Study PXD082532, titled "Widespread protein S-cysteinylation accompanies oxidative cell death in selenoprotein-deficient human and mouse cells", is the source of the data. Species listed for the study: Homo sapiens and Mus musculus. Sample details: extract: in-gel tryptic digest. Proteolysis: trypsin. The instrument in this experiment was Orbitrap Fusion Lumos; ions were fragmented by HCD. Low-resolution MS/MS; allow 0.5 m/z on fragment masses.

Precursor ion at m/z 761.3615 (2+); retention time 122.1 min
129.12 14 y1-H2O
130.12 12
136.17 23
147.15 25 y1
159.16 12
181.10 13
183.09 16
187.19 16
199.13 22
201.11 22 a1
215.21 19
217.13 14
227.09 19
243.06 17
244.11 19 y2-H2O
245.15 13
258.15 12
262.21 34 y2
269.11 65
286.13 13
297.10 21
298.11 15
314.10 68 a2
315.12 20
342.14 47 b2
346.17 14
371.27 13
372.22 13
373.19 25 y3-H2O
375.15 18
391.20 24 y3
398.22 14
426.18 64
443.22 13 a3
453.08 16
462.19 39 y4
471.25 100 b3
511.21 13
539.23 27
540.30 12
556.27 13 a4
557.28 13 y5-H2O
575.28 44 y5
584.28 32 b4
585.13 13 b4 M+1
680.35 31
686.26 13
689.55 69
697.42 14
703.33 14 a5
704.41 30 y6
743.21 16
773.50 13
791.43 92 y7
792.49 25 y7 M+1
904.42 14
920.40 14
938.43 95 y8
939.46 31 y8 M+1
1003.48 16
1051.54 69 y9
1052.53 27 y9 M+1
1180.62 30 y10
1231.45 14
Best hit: C(nem)LELFSELAEDK
Certainty: 0.99
Mods: N-ethylmaleimide on C1 | Elemental formula: C67H104N14O24S | Monoisotopic mass: 1520.7069 Da | Bonds covered: 10 of 11 | Neutral mass: 1520.708 Da | Order taken from the database: C1-L2